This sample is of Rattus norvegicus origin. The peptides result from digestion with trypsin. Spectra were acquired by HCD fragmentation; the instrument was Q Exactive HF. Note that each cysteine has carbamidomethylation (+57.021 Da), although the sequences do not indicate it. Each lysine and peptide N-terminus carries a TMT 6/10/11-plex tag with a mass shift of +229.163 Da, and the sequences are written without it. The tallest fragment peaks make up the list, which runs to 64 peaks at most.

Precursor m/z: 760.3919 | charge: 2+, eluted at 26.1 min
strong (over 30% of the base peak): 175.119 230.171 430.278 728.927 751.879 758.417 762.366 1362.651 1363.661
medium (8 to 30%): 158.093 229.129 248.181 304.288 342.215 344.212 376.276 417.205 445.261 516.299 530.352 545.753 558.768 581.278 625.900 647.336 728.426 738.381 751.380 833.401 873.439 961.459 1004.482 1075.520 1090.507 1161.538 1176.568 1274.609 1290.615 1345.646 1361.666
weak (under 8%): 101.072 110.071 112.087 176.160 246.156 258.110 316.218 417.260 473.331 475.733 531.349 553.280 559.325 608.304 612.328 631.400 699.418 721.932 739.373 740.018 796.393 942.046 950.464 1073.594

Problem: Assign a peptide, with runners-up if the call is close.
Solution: NTAMDAQEALAR
P(correct): 99%

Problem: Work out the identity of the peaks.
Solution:
Imm-Q 101.072
Imm-R-NH3 112.087
y1-NH3 158.093
y1 175.119
y2-NH3 229.129
whole tag 230.171
y2 246.156
int QE 258.110
a1 316.218
y3-NH3 342.215
b1 344.212
a2 417.260
y4 430.278
b2 445.261
b3 516.299
y5 559.325
b4 647.336
precursor-H2O^2 751.380
precursor-NH3^2 751.879
y7 758.417
b5 762.366
b6 833.401
y8 873.439
b7 961.459
y9 1004.482
y10 1075.520
b8 1090.507
b9 1161.538
y11 1176.568
b10 1274.609
b11 1345.646

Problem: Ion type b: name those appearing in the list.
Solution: b1, b2, b3, b4, b5, b6, b7, b8, b9, b10 and b11.

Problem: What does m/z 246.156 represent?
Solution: The peak at m/z 246.156 is assigned to y2, which represents the last 2 residues (AR), charge 1+.

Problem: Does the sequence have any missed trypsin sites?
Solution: No missed cleavages.

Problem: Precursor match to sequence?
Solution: Referenced to the computed m/z of 760.3904, the error is +1.9 ppm.